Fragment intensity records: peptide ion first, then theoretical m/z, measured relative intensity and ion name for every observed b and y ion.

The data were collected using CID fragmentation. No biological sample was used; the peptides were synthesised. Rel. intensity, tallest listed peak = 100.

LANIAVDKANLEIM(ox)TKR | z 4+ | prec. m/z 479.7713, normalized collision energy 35
152.111	1	y2^2
175.119	1	y1
184.437	1	y4^3
185.128	4	b2
202.634	1	y3^2
222.132	1	y5^3
276.152	1	y4^2
299.171	3	b3
302.841	1	y7^3
303.214	1	y2
332.694	4	y5^2
340.855	1	y8^3
364.534	1	y9^3
397.215	1	y6^2
404.262	1	y3
407.232	3	y10^3
412.255	4	b4
413.245	1	b8^2
445.575	4	y11^3
448.764	1	b9^2
453.758	2	y7^2
483.293	1	b5
502.277	42	y13^3
505.785	1	b10^2
510.779	1	y8^2
539.971	14	y14^3
546.298	2	y9^2
551.297	1	y4
562.327	1	b11^2
577.986	100	y15^3
582.361	1	b6
601.665	39	y16^3
610.345	2	y10^2
626.848	1	b12^2
664.381	1	y5
667.858	3	y11^2
683.390	1	b13^2
697.388	1	b7
717.393	3	y12^2
752.911	11	y13^2
756.908	1	b14^2
793.424	1	y6
809.453	1	y14^2
825.483	1	b8
896.520	1	b9
906.508	1	y7
1010.563	1	b10
1020.551	1	y8
1091.588	1	y9
1123.647	1	b11

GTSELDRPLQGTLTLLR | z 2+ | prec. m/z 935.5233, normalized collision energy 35
288.203	1	y2
375.151	1	b4
401.287	2	y3
428.712	1	b8^2
485.254	1	b9^2
488.235	1	b5
502.335	3	y4
507.819	1	y9^2
549.283	1	b10^2
556.345	1	y10^2
603.262	1	b6
615.419	3	y5
628.318	1	b12^2
634.396	100	y11^2
691.909	3	y12^2
716.466	3	y6
735.383	1	b14^2
748.451	16	y13^2
759.363	11	b7
773.488	8	y7
791.925	1	b15^2
812.973	1	y14^2
848.467	2	b16^2
856.489	3	y15^2
901.547	5	y8
969.500	3	b9
1014.631	2	y9
1097.559	5	b10
1111.683	39	y10
1154.580	1	b11
1255.628	5	b12
1267.784	1	y11
1368.712	4	b13
1382.811	1	y12
1469.759	4	b14
1495.896	1	y13
1582.844	2	b15
1695.928	7	b16

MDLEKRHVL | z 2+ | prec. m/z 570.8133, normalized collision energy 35
231.170	2	y2
247.075	6	b2
326.716	5	y5^2
360.159	4	b3
368.229	8	y3
387.202	1	b6^2
391.238	9	y6^2
447.780	80	y7^2
455.732	14	b7^2
489.201	7	b4
505.266	100	b8^2
505.293	100	y8^2
524.330	10	y4
617.296	1	b5
652.425	20	y5
773.397	5	b6
781.468	7	y6
894.552	2	y7
910.456	6	b7
1009.525	2	b8
1009.579	2	y8

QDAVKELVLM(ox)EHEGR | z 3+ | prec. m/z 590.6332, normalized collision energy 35
175.119	2	y1
181.095	2	y3^2
232.140	29	y2
244.093	11	b2
249.625	20	y4^2
314.146	4	y5^2
315.130	12	b3
336.172	1	b6^2
361.183	28	y3
387.664	24	y6^2
392.714	2	b7^2
414.198	11	b4
442.248	6	b8^2
444.206	59	y7^2
493.740	24	y8^2
498.242	43	y4
542.293	9	b5
550.282	39	y9^2
572.308	53	b10^2
614.803	30	y10^2
627.284	50	y5
636.829	6	b11^2
671.336	3	b6
678.851	100	y11^2
705.358	5	b12^2
728.385	34	y12^2
763.903	74	y13^2
769.880	15	b13^2
774.320	43	y6
784.420	7	b7
798.390	10	b14^2
821.417	17	y14^2
883.488	9	b8
887.404	25	y7
986.472	6	y8
996.572	6	b9
1143.608	1	b10
1228.599	1	y10
1272.650	1	b11